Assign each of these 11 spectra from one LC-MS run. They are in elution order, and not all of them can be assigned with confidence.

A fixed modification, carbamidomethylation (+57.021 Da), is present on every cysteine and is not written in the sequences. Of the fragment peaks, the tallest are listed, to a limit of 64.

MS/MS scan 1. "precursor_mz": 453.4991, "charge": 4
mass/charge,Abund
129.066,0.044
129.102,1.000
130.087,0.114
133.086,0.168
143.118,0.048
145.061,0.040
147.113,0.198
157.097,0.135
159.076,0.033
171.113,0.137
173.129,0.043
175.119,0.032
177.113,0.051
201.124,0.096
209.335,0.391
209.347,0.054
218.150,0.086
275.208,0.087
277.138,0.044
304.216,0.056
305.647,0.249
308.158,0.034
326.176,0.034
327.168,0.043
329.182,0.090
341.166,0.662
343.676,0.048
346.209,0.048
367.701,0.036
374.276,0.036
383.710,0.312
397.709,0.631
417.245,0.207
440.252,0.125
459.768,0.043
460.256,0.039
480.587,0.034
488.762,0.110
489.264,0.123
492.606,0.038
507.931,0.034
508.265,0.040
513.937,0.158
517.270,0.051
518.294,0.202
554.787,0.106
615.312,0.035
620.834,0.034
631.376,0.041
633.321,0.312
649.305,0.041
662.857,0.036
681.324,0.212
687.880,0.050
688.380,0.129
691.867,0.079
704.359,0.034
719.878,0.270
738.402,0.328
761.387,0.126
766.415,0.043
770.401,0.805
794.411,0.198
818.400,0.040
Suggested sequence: IGVTGGPHAQIM(ox)EQVKK picked at isotope +2 - 99%
Mods: oxidation on M12 | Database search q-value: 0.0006 | Species: Cupriavidus necator | Precursor neutral mass: 1809.967 Da (M+2 peak)
Assignments: y1-H2O (129.102), y14++ (770.401), y14-CH4SO++ (738.402), y13++ (719.878), y1 (147.113), y14+++ (513.937), b2 (171.113), y13-CH4SO++ 13C (688.380), y6-NH3 (761.387), y1-NH3 (130.087), y2 (275.208), y13-CH4SO++ (687.880), a2 (143.118), y5 (631.376), y11++ (662.857), y3 (374.276)

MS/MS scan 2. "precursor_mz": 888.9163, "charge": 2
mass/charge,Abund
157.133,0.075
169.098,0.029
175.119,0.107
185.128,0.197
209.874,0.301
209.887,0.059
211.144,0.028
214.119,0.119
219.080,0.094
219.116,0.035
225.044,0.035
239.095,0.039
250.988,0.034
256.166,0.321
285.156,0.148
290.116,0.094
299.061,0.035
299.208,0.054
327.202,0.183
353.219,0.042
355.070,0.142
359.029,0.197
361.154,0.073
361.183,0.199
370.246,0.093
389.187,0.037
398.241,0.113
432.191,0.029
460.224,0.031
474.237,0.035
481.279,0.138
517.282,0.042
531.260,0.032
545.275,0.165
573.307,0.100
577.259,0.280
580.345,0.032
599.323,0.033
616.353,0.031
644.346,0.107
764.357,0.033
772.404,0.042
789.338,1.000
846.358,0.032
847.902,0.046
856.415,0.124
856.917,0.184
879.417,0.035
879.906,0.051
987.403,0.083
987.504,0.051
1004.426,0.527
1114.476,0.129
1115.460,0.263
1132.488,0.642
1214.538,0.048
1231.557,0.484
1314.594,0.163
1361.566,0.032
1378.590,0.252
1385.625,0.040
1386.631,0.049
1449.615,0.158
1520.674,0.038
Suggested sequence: LAAAAM(ox)VQNTPDSEGER picked at isotope +1 - 99%
Mods: oxidation on M6 | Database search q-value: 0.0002 | Species: Cupriavidus necator | Precursor neutral mass: 1775.818 Da (M+1 peak)
Assignments: y7 (789.338), y10 (1132.488), y9 (1004.426), y11 (1231.557), b3 (256.166), y5 (577.259), y10-NH3 (1115.460), y12 (1378.590), y3 (361.183), b2 (185.128), parent-CH4SO++ 13C (856.917), b4 (327.202), b6 (545.275), y12-CH4SO (1314.594), int. AAAA (285.156), b6-CH4SO (481.279), y10-H2O (1114.476), parent-CH4SO++ (856.415), int. AAA (214.119), b5 (398.241), y1 (175.119), b7 (644.346), int. AAM(ox) (290.116), int. AM(ox) (219.080), a5 (370.246), y9-NH3 (987.403), a2 (157.133), int. AAAM(ox) (361.154), a4 (299.208), parent-NH3++ (879.906), y13-CH4SO 13C (1386.631), y11-NH3 (1214.538), a6 (517.282), b8 (772.404), y13-CH4SO (1385.625), y14 (1520.674), int. AAM(ox)V (389.187), parent-H2O++ (879.417), b7-CH4SO (580.345), y12-NH3 (1361.566), a7 (616.353)

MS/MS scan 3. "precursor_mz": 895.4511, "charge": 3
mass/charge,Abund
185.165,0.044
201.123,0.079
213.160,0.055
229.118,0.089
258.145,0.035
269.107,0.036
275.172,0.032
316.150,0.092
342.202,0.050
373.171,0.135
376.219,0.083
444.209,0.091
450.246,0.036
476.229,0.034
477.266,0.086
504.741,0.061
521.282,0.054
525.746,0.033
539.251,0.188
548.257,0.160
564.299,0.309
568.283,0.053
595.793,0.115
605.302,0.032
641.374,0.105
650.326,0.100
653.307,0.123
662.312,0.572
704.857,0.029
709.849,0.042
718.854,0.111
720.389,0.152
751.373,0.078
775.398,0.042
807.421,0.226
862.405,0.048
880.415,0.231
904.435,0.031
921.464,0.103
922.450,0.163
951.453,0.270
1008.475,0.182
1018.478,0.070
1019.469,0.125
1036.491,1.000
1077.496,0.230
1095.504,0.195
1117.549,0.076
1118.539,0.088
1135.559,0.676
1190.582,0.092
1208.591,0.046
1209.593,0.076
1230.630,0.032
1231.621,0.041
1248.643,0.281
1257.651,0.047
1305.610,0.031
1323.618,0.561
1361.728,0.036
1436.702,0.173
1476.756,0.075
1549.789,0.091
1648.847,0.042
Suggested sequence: AAVAHAETEAGSIDILVNN(deam)SGVSTTQK - 70%; AAVAHAETEAGSIDILVN(deam)NSGVSTTQK - 30%
The doubt is over which residue is modified.
Species: Cupriavidus necator | Precursor neutral mass: 2683.331 Da
Assignments under the best match: y10 (1036.491), y11 (1135.559), b14++ (662.312), b14 (1323.618), y5 (564.299), y12 (1248.643), b10 (951.453), b9 (880.415), b12-H2O (1077.496), y8 (807.421), b12 (1095.504), b12-H2O++ (539.251), b11 (1008.475), b15 (1436.702), y9 (922.450), b12++ (548.257), y7 (720.389), int. GSID (373.171), y10-NH3 (1019.469), b14-H2O++ (653.307), b13-H2O++ (595.793), b15++ (718.854), b7 (650.326), b13-H2O (1190.582), int. SID (316.150), b16 (1549.789), int. ID (229.118), y11-NH3 (1118.539), y4 (477.266), y3 (376.219), int. SI (201.123), b8 (751.373), y11-H2O (1117.549), y14 (1476.756), y10-H2O (1018.478), b11++ (504.741), int. LV (213.160), b6 (521.282), y11++ (568.283), int. IDI (342.202), b9-H2O (862.405), b13 (1208.591), int. LV-CO (185.165), b16++ (775.398), b15-H2O++ (709.849), b17 (1648.847), y12-NH3 (1231.621), y13 (1361.728), b5 (450.246), y2-NH3 (258.145), b10++ (476.229), y12-H2O (1230.630), y2 (275.172), y9-H2O (904.435), b14-H2O (1305.610)

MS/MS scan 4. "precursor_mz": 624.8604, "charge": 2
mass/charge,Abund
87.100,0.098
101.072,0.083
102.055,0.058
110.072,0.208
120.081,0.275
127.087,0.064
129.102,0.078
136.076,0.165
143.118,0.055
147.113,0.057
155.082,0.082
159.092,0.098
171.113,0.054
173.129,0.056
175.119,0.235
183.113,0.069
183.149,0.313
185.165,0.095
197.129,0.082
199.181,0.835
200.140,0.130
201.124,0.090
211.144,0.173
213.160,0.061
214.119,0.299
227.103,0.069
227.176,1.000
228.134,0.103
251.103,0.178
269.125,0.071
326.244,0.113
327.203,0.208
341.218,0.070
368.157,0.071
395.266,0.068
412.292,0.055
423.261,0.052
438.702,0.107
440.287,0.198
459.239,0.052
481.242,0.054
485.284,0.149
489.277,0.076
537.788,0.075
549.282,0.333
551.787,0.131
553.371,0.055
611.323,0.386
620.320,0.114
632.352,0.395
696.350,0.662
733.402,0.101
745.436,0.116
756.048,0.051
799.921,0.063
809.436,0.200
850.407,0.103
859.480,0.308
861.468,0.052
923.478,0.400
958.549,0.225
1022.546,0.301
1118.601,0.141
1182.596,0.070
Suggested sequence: ILVNIFGGIM(ox)R - 99%
Mods: oxidation on M10 | Mass error: +0.2 ppm | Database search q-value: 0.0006 | Species: Cupriavidus necator | Precursor neutral mass: 1247.706 Da
Assignments: b2 (227.176), a2 (199.181), y6 (696.350), y8 (923.478), y6-CH4SO (632.352), y5 (549.282), y8-CH4SO (859.480), y9 (1022.546), int. VN (214.119), imm(F) (120.081), y1 (175.119), y9-CH4SO (958.549), int. LVN (327.203), y7 (809.436), b4 (440.287), y5-CH4SO (485.284), y10-NH3 (1118.601), int. NI-CO (200.140), y7-CH4SO (745.436), b3 (326.244), int. NI (228.134), int. LV-CO (185.165), int. LV (213.160), int. GI-CO (143.118), a4 (412.292), b5 (553.371), int. GI (171.113), b4-NH3 (423.261)

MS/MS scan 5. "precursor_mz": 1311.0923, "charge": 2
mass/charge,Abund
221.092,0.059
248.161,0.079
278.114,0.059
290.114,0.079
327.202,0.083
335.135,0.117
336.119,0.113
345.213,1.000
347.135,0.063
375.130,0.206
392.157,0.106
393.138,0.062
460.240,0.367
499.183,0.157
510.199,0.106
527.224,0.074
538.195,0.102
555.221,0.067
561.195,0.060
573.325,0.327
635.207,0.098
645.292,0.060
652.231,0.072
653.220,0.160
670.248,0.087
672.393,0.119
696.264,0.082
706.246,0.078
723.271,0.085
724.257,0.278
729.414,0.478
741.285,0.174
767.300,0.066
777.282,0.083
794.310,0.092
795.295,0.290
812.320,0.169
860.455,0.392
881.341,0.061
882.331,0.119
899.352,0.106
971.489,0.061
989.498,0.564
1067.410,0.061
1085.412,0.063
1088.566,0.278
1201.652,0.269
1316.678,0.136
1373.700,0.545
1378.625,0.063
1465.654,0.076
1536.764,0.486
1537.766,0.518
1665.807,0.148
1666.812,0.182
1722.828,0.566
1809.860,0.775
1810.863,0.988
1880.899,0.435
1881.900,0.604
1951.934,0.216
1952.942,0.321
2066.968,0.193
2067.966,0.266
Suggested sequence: GNYGYN(deam)AASGEYGDLVEMGVLDPTK - 90%; GN(deam)YGYNAASGEYGDLVEMGVLDPTK - 5%
The doubt is over which residue is modified.
Mods: deamidation on N6 | Mass error: +2.3 ppm | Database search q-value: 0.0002 | Species: Cupriavidus necator | Precursor neutral mass: 2620.170 Da
Assignments under the best match: y3 (345.213), y17 13C (1810.863), y17 (1809.860), y18 13C (1881.900), y16 (1722.828), y9 (989.498), y13 (1373.700), y14 13C (1537.766), y14 (1536.764), y7 (729.414), y18 (1880.899), y8 (860.455), y4 (460.240), y5 (573.325), y19 13C (1952.942), b8-NH3 (795.295), y10 (1088.566), b7-NH3 (724.257), y11 (1201.652), y20 13C (2067.966), y19 (1951.934), b4-NH3 (375.130), y20 (2066.968), y15 13C (1666.812), b7 (741.285), b8 (812.320), b6-NH3 (653.220), int. YGYN(deam) (499.183), y15 (1665.807), y12 (1316.678), y6 (672.393), b9-NH3 (882.331), b3 (335.135), int. GYN(deam) (336.119), b9 (899.352), b4 (392.157), b5-NH3 (538.195), b8-H2O (794.310), b6 (670.248), b7-H2O (723.271), y3-H2O (327.202), y2 (248.161), a5 (527.224), b6-H2O (652.231), b5 (555.221), b11 (1085.412), b11-H2O (1067.410), y9-H2O (971.489), b9-H2O (881.341), int. YG (221.092), int. NY (278.114)

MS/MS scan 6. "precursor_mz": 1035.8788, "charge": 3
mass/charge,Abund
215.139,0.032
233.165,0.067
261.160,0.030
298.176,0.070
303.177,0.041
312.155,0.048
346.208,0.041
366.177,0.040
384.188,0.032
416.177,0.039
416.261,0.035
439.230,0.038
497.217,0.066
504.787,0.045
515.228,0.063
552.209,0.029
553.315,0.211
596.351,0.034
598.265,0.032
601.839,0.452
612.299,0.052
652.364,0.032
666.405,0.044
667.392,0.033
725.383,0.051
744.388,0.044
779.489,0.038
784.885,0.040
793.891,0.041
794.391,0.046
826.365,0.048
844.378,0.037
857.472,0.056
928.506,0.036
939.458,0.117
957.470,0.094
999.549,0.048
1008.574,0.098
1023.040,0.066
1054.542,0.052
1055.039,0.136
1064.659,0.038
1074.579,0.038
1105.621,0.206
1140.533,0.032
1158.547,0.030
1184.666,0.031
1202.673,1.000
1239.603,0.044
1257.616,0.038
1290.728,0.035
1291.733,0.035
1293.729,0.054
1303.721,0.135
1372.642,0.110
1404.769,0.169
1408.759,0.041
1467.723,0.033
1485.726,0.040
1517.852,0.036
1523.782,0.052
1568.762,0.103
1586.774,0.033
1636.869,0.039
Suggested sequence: GTGPAMTDLLGGSVDLTITTPPPLMAHIAAGK picked at isotope +2 - 99%
Mods: none | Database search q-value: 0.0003 | Species: Cupriavidus necator | Precursor neutral mass: 3104.615 Da (M+2 peak)
Assignments: y12 (1202.673), y12++ (601.839), y11++ (553.315), y11 (1105.621), y14 (1404.769), y13 (1303.721), b10-H2O (939.458), b15 (1372.642), b17-H2O (1568.762), y10 (1008.574), b10 (957.470), b6-H2O (497.217), b6 (515.228), y10++ (504.787), b14-H2O (1239.603), y4 (346.208), b5-H2O (366.177), b16 (1485.726), b14 (1257.616), y15 (1517.852), y6 (596.351), b17 (1586.774), b16-H2O (1467.723), y7 (667.392), b7-H2O (598.265), y13++ (652.364), b5 (384.188), int. LT (215.139), b13-H2O (1140.533), b13 (1158.547)

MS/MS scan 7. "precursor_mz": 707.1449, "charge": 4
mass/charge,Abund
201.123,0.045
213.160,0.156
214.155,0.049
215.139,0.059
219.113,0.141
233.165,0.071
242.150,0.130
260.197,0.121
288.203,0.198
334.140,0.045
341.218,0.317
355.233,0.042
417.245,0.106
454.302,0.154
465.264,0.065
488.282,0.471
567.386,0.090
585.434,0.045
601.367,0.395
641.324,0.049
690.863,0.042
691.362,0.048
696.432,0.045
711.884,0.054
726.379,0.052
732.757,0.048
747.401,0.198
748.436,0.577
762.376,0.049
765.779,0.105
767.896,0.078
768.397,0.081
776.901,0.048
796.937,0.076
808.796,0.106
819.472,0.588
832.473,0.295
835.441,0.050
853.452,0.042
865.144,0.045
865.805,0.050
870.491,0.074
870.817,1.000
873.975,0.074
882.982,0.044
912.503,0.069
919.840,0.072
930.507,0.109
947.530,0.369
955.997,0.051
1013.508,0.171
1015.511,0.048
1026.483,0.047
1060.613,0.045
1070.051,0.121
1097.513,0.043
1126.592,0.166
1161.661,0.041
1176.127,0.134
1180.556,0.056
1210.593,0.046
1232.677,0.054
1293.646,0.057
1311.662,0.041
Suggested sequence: LVQLLEDTPREQAVATLQAFIAEIR picked at isotope +1 - 99%
Mods: none | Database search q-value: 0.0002 | Species: Cupriavidus necator | Precursor neutral mass: 2824.550 Da (M+1 peak)
Assignments: y7 (819.472), y6 (748.436), y4 (488.282), y5 (601.367), y8 (947.530), b3 (341.218), b13++ (747.401), y2 (288.203), b2 (213.160), b4 (454.302), int. AF (219.113), int. QL (242.150), y8-NH3 (930.507), y3 (417.245), b5 (567.386), b14++ (796.937), b16-H2O++ (873.975), b8 (912.503), y8-H2O++ (465.264), int. TL (215.139), b12++ (711.884), int. QL-CO (214.155), b6 (696.432), y9 (1060.613), b16++ (882.982), int. QLL (355.233), y10 (1161.661)

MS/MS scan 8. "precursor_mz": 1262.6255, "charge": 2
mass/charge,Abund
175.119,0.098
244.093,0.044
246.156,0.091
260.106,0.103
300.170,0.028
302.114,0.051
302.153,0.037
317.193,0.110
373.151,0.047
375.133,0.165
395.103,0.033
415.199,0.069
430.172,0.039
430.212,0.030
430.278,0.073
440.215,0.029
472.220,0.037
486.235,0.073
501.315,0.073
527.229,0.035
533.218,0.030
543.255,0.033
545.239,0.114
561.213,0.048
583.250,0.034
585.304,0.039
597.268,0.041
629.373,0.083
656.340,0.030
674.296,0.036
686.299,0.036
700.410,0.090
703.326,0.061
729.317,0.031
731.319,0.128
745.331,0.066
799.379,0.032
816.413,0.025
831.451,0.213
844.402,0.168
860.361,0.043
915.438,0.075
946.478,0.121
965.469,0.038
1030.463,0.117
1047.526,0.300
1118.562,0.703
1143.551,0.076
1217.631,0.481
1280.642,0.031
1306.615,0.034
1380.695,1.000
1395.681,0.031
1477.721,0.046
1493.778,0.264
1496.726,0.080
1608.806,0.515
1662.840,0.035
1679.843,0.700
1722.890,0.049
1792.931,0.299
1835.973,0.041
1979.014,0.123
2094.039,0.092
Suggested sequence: AVMQDWLADIYVATDMAQALAAR picked at isotope +1 - 99%
Mods: none | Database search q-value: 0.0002 | Species: Cupriavidus necator | Precursor neutral mass: 2523.236 Da (M+1 peak)
Assignments: y13 (1380.695), y11 (1118.562), y16 (1679.843), y15 (1608.806), y12 (1217.631), y10 (1047.526), y17 (1792.931), y14 (1493.778), y8 (831.451), b7 (844.402), int. MQD (375.133), b6 (731.319), y18 (1979.014), y9 (946.478), b9 (1030.463), b5 (545.239), y3 (317.193), int. MQ (260.106), y1 (175.119), y19 (2094.039), y2 (246.156), y7 (700.410), y6 (629.373), b10 (1143.551), b8 (915.438), int. DWLA (486.235), y5 (501.315), y4 (430.278), int. DWL (415.199), a6 (703.326), int. DW (302.114), int. MQDW (561.213), int. QD (244.093), int. QDW (430.172), b3 (302.153), b5-H2O (527.229), b11 (1306.615), int. QDWL (543.255), b4 (430.212), y3-NH3 (300.170), a7 (816.413)

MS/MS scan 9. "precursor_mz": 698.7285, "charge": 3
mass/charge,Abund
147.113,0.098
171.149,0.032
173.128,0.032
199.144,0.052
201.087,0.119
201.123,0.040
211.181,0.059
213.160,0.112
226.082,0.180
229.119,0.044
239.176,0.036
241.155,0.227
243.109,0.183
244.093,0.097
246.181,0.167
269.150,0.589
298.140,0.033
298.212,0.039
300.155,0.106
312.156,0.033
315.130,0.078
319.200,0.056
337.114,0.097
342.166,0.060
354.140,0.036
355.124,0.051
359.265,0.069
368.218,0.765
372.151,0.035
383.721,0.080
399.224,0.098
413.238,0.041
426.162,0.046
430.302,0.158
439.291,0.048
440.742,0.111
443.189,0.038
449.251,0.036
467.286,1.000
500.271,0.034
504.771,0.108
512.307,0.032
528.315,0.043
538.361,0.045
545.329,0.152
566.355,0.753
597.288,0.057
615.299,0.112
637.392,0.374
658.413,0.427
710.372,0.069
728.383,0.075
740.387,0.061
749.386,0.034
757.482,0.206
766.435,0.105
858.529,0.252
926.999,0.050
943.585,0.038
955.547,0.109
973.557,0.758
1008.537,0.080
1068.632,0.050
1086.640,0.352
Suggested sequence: (+26)-IEVVVAENQLDTVLDAIVK - 90%
Mods: an acetaldehyde adduct on the N-terminus | Mass error: +0.8 ppm | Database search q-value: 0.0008 | Species: Cupriavidus necator | Precursor neutral mass: 2093.164 Da
Assignments: b4 (467.286), b3 (368.218), y9 (973.557), b5 (566.355), b2 (269.150), y6 (658.413), b6 (637.392), y10 (1086.640), y8 (858.529), a2 (241.155), y7 (757.482), int. NQ (243.109), int. EN-H2O (226.082), y2 (246.181), y4 (430.302), y5 (545.329), int. AE (201.087), int. VL (213.160), y9-H2O (955.547), int. VAE (300.155), b7 (766.435), int. VVAE (399.224), y1 (147.113), int. EN (244.093), b9 (1008.537), int. AEN (315.130), y3 (359.265), int. VV (199.144), y10-H2O (1068.632), a4 (439.291), a5 (538.361), int. EV (229.119), int. LDAI (413.238), int. TV (201.123), int. VVV (298.212), int. AENQ (443.189), int. ENQ-H2O (354.140), int. ENQ (372.151), int. TV-CO (173.128), int. VV-CO (171.149)

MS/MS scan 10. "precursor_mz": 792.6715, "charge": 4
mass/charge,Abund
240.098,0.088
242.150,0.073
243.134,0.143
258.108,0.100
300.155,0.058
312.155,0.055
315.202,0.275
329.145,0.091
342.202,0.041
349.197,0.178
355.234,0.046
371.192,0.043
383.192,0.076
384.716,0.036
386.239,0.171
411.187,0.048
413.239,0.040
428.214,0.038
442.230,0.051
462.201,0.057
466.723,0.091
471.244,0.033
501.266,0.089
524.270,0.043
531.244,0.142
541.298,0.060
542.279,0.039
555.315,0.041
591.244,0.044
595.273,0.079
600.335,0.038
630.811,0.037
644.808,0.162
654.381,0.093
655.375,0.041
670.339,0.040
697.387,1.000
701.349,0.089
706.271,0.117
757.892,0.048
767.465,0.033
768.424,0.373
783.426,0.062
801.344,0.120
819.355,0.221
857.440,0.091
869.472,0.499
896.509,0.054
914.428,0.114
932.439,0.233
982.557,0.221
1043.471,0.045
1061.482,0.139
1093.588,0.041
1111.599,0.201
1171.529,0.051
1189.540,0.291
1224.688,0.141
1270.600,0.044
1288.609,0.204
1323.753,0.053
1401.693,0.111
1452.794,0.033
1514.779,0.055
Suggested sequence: M(ox)GTGVEDLLEQVLLQAEVLELTAPVDAPAK picked at isotope +2 - 99%
Mods: oxidation on M1 | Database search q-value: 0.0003 | Species: Cupriavidus necator | Precursor neutral mass: 3166.657 Da (M+2 peak)
Assignments: y7 (697.387), y9 (869.472), y8 (768.424), b11 (1189.540), y3 (315.202), b9 (932.439), y10 (982.557), b8 (819.355), b12 (1288.609), y11 (1111.599), y7++ (349.197), y4 (386.239), int. LE (243.134), y12 (1224.688), b10 (1061.482), b8-H2O (801.344), b7 (706.271), b9-H2O (914.428), b13 (1401.693), int. EQ (258.108), int. QAE (329.145), y5 (501.266), int. EQ-H2O (240.098), int. APVD (383.192), int. LQ (242.150), int. AEV (300.155), b5 (462.201), int. PVD (312.155), b14 (1514.779), y13 (1323.753), b11-H2O (1171.529), int. LQAE (442.230), int. LLQ (355.234), b10-H2O (1043.471), b6 (591.244), b12-H2O (1270.600), int. LEQ (371.192), y11-H2O (1093.588), int. DLL (342.202), int. AEVL (413.239), int. QAEV (428.214), y6 (600.335), y8++ (384.716), int. EDLL (471.244), y14 (1452.794)

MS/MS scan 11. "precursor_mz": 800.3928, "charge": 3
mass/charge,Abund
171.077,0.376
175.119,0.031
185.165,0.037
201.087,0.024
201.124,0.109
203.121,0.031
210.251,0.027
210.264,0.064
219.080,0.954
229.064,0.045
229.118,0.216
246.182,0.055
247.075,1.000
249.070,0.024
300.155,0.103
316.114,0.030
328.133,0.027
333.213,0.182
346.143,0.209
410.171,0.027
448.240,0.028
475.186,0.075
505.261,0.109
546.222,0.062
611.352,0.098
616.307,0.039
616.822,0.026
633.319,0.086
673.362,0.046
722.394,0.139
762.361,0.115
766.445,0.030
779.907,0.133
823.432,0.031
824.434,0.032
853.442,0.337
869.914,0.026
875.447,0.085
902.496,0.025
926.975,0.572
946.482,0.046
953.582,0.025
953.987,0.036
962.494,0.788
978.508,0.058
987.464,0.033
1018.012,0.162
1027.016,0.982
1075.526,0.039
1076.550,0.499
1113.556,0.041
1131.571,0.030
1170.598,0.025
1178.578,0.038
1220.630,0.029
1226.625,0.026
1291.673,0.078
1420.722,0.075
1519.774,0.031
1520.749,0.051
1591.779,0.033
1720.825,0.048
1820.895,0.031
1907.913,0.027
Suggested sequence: DMVEAFFDVIREALEQGDSVK picked at isotope +1 - 99%
Mods: none | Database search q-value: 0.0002 | Species: Cupriavidus necator | Precursor neutral mass: 2398.157 Da (M+1 peak)
Assignments: b2 (247.075), y18++ (1027.016), a2 (219.080), y17++ (962.494), y16++ (926.975), y19++ (1076.550), y15++ (853.442), int. VE (229.118), b3 (346.143), y3 (333.213), y18-H2O++ (1018.012), y13++ (722.394), y14++ (779.907), y7 (762.361), y5 (505.261), int. VE-CO (201.124), int. VEA (300.155), y6 (633.319), y8 (875.447), b4 (475.186), b5 (546.222), y2 (246.182), y9 (946.482), b2-H2O (229.064), y10 (1075.526), y17-NH3++ (953.987), y4 (448.240), int. FFD (410.171), b3-H2O (328.133), int. EA (201.087)

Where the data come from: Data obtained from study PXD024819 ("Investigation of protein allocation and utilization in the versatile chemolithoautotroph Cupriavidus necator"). Source species: Cupriavidus necator H16. The peptides result from digestion with trypsin. Fragment spectra were generated by HCD and measured on Q Exactive HF.